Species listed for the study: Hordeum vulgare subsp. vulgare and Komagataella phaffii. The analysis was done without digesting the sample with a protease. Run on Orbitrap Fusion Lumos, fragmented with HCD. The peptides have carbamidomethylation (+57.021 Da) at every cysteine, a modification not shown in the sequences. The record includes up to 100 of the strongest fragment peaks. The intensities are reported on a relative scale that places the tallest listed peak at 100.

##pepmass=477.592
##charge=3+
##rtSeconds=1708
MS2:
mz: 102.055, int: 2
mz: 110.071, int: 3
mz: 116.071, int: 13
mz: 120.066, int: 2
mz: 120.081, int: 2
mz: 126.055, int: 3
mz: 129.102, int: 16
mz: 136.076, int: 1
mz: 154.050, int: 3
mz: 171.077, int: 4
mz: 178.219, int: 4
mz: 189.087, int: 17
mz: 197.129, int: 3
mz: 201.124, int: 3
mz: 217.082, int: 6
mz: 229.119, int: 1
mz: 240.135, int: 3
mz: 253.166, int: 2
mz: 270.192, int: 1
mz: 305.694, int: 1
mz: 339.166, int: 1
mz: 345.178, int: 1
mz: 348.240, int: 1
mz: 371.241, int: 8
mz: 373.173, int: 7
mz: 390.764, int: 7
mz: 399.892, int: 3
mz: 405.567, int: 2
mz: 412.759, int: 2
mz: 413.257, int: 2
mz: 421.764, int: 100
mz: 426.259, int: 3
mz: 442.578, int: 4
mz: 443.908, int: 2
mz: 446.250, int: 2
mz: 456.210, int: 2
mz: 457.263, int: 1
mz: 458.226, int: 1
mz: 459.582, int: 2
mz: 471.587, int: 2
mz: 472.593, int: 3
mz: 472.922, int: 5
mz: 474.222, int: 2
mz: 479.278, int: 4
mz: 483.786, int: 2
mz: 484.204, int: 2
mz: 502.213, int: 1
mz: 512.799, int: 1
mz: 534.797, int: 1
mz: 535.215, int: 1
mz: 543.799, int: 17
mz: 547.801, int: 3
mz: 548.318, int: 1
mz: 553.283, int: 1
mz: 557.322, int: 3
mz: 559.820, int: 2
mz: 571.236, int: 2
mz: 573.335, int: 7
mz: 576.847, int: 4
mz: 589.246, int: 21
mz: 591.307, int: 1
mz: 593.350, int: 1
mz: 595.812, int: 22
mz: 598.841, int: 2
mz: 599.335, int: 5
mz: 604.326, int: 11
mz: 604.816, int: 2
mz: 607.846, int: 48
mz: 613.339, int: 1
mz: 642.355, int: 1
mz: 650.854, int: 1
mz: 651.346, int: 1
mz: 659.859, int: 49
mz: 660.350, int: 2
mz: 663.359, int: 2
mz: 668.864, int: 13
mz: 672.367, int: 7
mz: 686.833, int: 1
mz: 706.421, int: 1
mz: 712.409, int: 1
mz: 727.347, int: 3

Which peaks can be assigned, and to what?
120.07 is y1 +T | 573.34 is y5 | 421.76 is y7 2+ +IR | 479.28 is y8 2+ +D | 543.80 is y9 2+ +E | 607.85 is y10 2+ +K | 405.57 is y10 3+ | 672.37 is y11 2+ +E | 217.08 is b2 +SE | 345.18 is b3 +K | 474.22 is b4 +E | 589.25 is b5 +D | 102.06 is y1-H2O | 712.41 is y6-NH3 | 412.76 is y7-H2O 2+ | 534.80 is y9-H2O 2+ | 598.84 is y10-H2O 2+ | 599.34 is y10-NH3 2+ | 663.36 is y11-H2O 2+ | 456.21 is b4-H2O | 571.24 is b5-H2O | 189.09 is a2 | 471.59 is parent-H2O 3+ | 201.12 is int SL | 229.12 is int DI | 270.19 is int IR | 373.17 is int KED | 502.21 is int EKED

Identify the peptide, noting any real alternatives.
SEKEDIRPRSLT (confidence 99%)